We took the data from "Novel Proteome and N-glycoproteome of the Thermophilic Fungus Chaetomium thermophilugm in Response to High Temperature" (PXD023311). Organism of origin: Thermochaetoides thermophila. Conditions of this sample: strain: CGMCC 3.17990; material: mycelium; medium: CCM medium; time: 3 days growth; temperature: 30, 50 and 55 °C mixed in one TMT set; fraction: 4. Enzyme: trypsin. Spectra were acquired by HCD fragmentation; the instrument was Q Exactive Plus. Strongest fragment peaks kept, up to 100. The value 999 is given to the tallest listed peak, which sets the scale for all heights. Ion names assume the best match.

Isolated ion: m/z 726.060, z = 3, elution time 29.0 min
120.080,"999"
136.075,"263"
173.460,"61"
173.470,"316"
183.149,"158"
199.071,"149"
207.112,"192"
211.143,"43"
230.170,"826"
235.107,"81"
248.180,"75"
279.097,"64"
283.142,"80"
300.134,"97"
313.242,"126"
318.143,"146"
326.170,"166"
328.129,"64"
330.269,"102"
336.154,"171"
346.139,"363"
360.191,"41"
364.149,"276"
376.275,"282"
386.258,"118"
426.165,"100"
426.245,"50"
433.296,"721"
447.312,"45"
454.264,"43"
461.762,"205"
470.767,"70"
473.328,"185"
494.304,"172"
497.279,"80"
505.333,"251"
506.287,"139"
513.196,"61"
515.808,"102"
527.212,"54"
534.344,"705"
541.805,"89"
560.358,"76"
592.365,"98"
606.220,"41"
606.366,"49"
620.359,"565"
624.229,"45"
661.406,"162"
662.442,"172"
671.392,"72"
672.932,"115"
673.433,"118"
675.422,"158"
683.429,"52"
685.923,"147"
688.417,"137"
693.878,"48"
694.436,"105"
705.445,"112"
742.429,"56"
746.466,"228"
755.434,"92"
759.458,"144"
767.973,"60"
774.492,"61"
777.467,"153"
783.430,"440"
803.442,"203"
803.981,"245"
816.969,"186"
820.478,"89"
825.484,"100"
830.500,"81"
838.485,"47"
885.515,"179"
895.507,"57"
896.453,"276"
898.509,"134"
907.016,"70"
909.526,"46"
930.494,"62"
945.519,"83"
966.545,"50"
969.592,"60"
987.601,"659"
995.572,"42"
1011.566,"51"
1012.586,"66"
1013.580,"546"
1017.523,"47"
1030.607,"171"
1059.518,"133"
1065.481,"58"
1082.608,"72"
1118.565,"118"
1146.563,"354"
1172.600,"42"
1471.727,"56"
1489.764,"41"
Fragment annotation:
- 136.075: imm(Y)
- 230.170: intact tag
- 376.275: y1
- 473.328: y2
- 560.358: y3
- 661.406: y4
- 774.492: y5
- 885.515: y6-18
- 896.453: b6
- 930.494: y14^2
- 1059.518: b7
- 1172.600: b8
Top candidate: [+229.1629]-SSESYIYLTEITSPK[+229.1629]
Estimated confidence: good, 90%
Modified residues: a TMT 6/10/11-plex tag on the N-terminus and a TMT 6/10/11-plex tag on K15 | Chemical formula: C93[13C]8H160N18[15N]2O32 | Theoretical neutral mass: 2175.1717 Da | Explained intensity: 16% | Backbone bonds with an ion: 9 of 14 | Protein's organism: Chaetomium thermophilum | Observed mass: 2175.158 Da | Residues whose order the peaks leave open: S2-I6, T9-E10